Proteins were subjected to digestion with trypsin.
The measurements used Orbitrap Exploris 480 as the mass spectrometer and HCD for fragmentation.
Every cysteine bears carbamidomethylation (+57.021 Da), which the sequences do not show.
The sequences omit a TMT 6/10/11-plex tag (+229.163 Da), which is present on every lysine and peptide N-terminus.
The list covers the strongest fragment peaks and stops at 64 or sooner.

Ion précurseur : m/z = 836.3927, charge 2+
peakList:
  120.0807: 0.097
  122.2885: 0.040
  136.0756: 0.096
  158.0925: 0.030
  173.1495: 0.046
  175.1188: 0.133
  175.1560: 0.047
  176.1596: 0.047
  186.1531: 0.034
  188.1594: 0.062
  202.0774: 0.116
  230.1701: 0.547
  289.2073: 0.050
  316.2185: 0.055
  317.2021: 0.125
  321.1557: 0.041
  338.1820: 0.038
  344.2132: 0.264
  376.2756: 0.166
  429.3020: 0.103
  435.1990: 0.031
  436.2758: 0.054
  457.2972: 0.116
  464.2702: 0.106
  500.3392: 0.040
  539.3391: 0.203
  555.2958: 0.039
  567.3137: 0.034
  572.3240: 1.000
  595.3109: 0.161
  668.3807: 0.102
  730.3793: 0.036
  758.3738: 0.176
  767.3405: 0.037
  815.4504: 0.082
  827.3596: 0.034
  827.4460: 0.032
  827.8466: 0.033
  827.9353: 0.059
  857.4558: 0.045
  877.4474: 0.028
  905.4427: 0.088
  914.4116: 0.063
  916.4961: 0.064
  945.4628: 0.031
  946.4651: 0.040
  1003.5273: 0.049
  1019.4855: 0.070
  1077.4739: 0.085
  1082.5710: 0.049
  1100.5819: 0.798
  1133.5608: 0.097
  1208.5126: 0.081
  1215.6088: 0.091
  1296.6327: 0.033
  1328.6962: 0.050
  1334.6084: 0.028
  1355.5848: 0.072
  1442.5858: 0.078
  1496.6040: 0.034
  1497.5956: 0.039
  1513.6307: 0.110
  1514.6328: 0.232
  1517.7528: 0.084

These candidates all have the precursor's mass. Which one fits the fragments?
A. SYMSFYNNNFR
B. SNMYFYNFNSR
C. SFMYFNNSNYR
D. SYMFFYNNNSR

C
Per candidate, the matched b and y ions number 3 for A, 3 for B, 14 for C and 7 for D.

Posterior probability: 0.99
Peak annotations:
- 120.08: imm F
- 136.08: imm Y
- 158.09: y1-NH3
- 175.12: y1
- 230.17: tag ion
- 289.21: a1
- 317.20: b1
- 321.16: y2-NH3
- 338.18: y2
- 435.20: y3-NH3
- 436.28: a2
- 464.27: b2
- 567.31: a3
- 595.31: b3
- 730.38: a4
- 758.37: b4
- 767.34: y6
- 877.45: a5
- 905.44: b5
- 914.41: y7
- 1019.49: b6
- 1077.47: y8
- 1208.51: y9
- 1334.61: b9
- 1355.58: y10